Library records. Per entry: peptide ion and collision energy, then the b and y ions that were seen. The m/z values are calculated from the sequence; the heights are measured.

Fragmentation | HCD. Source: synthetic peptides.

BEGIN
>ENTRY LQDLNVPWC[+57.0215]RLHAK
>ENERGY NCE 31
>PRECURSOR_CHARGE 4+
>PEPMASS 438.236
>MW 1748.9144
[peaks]
147.113/100 "y1"
218.150/100 "y2"
242.150/130 "b2"
355.209/30 "y3"
356.524/130 "y8^3"
357.177/250 "b3"
392.716/30 "y6^2"
485.756/180 "y7^2"
534.282/999 "y8^2"
535.277/170 "b13^3"
583.816/30 "y9^2"
584.304/140 "b5"
784.425/120 "y6"
970.504/90 "y7"
1067.557/10 "y8"
END

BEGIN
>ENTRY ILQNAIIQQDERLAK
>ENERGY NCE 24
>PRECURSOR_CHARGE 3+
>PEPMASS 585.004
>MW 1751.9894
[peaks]
227.175/160 "b2"
355.234/40 "b3"
494.265/20 "y8^2"
540.314/20 "b5"
550.807/70 "y9^2"
607.349/90 "y10^2"
642.867/60 "y11^2"
699.889/320 "y12^2"
763.918/999 "y13^2"
820.460/320 "y14^2"
987.522/20 "y8"
1100.606/10 "y9"
END

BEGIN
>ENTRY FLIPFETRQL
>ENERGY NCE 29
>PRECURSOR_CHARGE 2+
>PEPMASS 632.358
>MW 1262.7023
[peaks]
261.160/739 "b2"
374.244/60 "b3"
445.740/569 "y7^2"
502.282/120 "y8^2"
502.782/50 "b8^2"
517.309/60 "y4"
646.352/70 "y5"
793.420/80 "y6"
890.473/999 "y7"
1003.557/70 "y8"
1004.556/30 "b8"
END

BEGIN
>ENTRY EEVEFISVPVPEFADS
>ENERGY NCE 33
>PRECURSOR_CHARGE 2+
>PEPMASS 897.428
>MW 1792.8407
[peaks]
106.050/20 "y1"
221.077/110 "y2"
259.092/170 "b2"
292.114/20 "y3"
358.161/150 "b3"
439.182/120 "y4"
487.203/160 "b4"
568.225/20 "y5"
634.272/140 "b5"
665.278/999 "y6"
747.356/60 "b6"
764.346/30 "y7"
834.388/50 "b7"
861.399/260 "y8"
933.456/20 "b8"
960.467/40 "y9"
1047.499/10 "y10"
END

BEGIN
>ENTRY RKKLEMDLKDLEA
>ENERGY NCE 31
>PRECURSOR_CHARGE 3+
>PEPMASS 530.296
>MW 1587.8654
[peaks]
207.153/43 "b3^2"
219.098/101 "y2"
263.695/145 "b4^2"
285.203/43 "b2"
328.216/478 "b5^2"
332.182/43 "y3"
393.736/449 "b6^2"
413.298/130 "b3"
451.250/536 "b7^2"
507.792/695 "b8^2"
526.382/116 "b4"
571.839/391 "b9^2"
575.304/116 "y5"
629.353/999 "b10^2"
655.425/145 "b5"
685.895/956 "b11^2"
688.388/188 "y6"
716.889/29 "y12^2"
750.416/666 "b12^2"
803.415/174 "y7"
901.492/145 "b7"
934.455/116 "y8"
1014.576/116 "b8"
END

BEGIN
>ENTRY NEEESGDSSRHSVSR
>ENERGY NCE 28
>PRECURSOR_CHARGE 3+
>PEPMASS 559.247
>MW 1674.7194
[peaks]
244.093/180 "b2"
373.135/60 "b3"
458.241/150 "y8^2"
515.755/20 "y9^2"
544.266/150 "y10^2"
587.782/360 "y11^2"
652.303/539 "y12^2"
716.824/999 "y13^2"
781.346/70 "y14^2"
END

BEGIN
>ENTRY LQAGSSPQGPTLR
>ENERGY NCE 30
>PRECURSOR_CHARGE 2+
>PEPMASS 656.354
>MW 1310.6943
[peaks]
175.119/40 "y1"
242.150/490 "b2"
313.187/110 "b3"
370.208/20 "b4"
384.722/80 "y7^2"
428.238/20 "y8^2"
486.303/50 "y4"
535.783/30 "y11^2"
543.325/130 "y5"
599.812/20 "y12^2"
671.383/30 "y6"
768.436/480 "y7"
855.468/190 "y8"
942.500/110 "y9"
999.522/370 "y10"
1070.559/999 "y11"
END

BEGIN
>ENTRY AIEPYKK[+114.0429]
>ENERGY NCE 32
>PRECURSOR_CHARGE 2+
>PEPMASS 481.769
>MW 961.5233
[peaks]
185.128/569 "b2"
261.156/120 "y1"
314.171/60 "b3"
325.187/100 "y4^2"
389.251/300 "y2"
552.314/140 "y3"
649.367/999 "y4"
778.409/200 "y5"
END

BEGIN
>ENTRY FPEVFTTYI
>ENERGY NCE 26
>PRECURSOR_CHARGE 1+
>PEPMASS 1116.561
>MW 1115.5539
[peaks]
374.171/450 "b3"
473.239/999 "b4"
620.308/979 "b5"
721.356/739 "b6"
822.403/659 "b7"
985.467/649 "b8"
END

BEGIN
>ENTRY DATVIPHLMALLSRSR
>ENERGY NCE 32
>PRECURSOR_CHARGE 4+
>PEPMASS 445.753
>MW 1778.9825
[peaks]
175.119/30 "y1"
187.071/130 "b2"
288.119/30 "b3"
395.229/310 "y10^3"
401.748/60 "y7^2"
427.580/450 "y11^3"
465.275/30 "y12^3"
467.269/240 "y8^2"
505.284/10 "y4"
523.811/430 "y9^2"
592.340/260 "y10^2"
597.324/20 "b6"
618.368/20 "y5"
640.866/999 "y11^2"
697.408/170 "y12^2"
731.452/20 "y6"
802.489/20 "y7"
933.530/20 "y8"
1046.614/20 "y9"
END

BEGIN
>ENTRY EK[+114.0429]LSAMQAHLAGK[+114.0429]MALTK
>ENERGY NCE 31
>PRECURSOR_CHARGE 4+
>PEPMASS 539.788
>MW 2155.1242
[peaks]
147.113/519 "y1"
243.140/50 "b3^2"
248.160/789 "y2"
361.245/529 "y3"
372.188/220 "b2"
403.234/120 "y6^2"
431.744/70 "y7^2"
432.282/949 "y4"
467.263/490 "y8^2"
485.272/210 "b3"
505.271/190 "y13^3"
563.322/999 "y5"
572.304/80 "b4"
592.334/230 "y10^2"
627.853/579 "y11^2"
643.341/370 "b5"
647.832/120 "b11^2"
676.343/789 "b12^2"
691.882/529 "y12^2"
757.403/709 "y13^2"
792.921/430 "y14^2"
805.460/140 "y6"
836.437/500 "y15^2"
862.482/160 "y7"
933.519/210 "y8"
1046.603/100 "y9"
END

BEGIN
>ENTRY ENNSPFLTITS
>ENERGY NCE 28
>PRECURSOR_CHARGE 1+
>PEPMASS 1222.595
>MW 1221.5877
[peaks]
207.098/50 "y2"
244.093/100 "b2"
320.182/20 "y3"
358.136/100 "b3"
421.229/40 "y4"
445.168/460 "b4"
534.313/70 "y5"
542.221/70 "b5"
689.289/300 "b6"
778.435/999 "y7"
802.373/539 "b7"
865.467/110 "y8"
903.421/480 "b8"
979.509/30 "y9"
1016.505/290 "b9"
1117.552/120 "b10"
END

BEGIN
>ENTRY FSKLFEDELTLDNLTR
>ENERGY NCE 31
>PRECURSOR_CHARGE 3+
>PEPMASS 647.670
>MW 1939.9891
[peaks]
175.119/180 "y1"
235.108/50 "b2"
276.167/70 "y2"
363.203/60 "b3"
389.251/70 "y3"
476.287/60 "b4"
503.294/460 "y4"
618.321/999 "y5"
623.355/40 "b5"
731.405/759 "y6"
752.398/40 "b6"
832.452/989 "y7"
867.425/210 "b7"
945.536/120 "y8"
996.467/290 "b8"
1109.551/120 "b9"
END